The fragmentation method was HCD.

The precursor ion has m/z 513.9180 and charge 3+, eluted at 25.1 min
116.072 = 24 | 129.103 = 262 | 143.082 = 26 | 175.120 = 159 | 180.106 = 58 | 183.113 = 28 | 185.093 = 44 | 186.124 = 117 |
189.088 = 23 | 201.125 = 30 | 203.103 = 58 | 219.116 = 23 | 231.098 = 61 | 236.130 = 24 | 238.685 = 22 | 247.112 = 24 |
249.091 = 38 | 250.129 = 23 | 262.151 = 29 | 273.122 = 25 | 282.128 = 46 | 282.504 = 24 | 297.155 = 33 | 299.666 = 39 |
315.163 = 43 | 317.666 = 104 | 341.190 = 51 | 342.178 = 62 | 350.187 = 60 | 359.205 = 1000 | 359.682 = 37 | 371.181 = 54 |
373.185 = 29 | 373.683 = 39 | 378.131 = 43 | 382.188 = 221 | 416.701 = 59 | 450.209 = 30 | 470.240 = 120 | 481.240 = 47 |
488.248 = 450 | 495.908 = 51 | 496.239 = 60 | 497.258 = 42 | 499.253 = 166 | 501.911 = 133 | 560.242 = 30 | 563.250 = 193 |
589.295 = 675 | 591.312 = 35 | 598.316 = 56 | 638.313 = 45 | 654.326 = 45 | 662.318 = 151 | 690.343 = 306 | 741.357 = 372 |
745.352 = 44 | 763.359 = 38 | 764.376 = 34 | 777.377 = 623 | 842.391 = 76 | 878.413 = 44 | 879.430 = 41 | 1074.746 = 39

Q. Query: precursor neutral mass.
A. From (m/z − 1.00728) × 3 we get 1538.732 Da.

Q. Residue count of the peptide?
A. The peptide has 14 residues.

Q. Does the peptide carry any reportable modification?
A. Yes, as follows: oxidation on M5.

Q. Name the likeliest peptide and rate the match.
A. {"GKETM(ox)VTSTTEPSR": "99%"}

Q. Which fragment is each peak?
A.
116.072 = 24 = unassigned | 129.103 = 262 = unassigned | 143.082 = 26 = unassigned | 175.120 = 159 = y1 | 180.106 = 58 = y3 2+ | 183.113 = 28 = int VT-H2O | 185.093 = 44 = int PS | 186.124 = 117 = b2 |
189.088 = 23 = int TS | 201.125 = 30 = int VT | 203.103 = 58 = int TT | 219.116 = 23 = int M(ox)V-CO | 231.098 = 61 = int ET | 236.130 = 24 = unassigned | 238.685 = 22 = unassigned | 247.112 = 24 = int M(ox)V |
249.091 = 38 = int TM(ox) | 250.129 = 23 = unassigned | 262.151 = 29 = y2 | 273.122 = 25 = b5-H2O 2+ | 282.128 = 46 = b5 2+ | 282.504 = 24 = unassigned | 297.155 = 33 = b3-H2O | 299.666 = 39 = unassigned |
315.163 = 43 = b3 | 317.666 = 104 = unassigned | 341.190 = 51 = y3-H2O | 342.178 = 62 = y3-NH3 | 350.187 = 60 = unassigned | 359.205 = 1000 = y3 | 359.682 = 37 = unassigned | 371.181 = 54 = unassigned |
373.185 = 29 = b7-H2O 2+ | 373.683 = 39 = unassigned | 378.131 = 43 = int ETM(ox) | 382.188 = 221 = b7 2+ | 416.701 = 59 = b8-H2O 2+ | 450.209 = 30 = unassigned | 470.240 = 120 = y4-H2O | 481.240 = 47 = unassigned |
488.248 = 450 = y4 | 495.908 = 51 = unassigned | 496.239 = 60 = unassigned | 497.258 = 42 = unassigned | 499.253 = 166 = b5-CH4SO | 501.911 = 133 = unassigned | 560.242 = 30 = unassigned | 563.250 = 193 = b5 |
589.295 = 675 = y5 | 591.312 = 35 = unassigned | 598.316 = 56 = unassigned | 638.313 = 45 = unassigned | 654.326 = 45 = unassigned | 662.318 = 151 = b6 | 690.343 = 306 = y6 | 741.357 = 372 = unassigned |
745.352 = 44 = b7-H2O | 763.359 = 38 = b7 | 764.376 = 34 = unassigned | 777.377 = 623 = y7 | 842.391 = 76 = unassigned | 878.413 = 44 = y8 | 879.430 = 41 = unassigned | 1074.746 = 39 = unassigned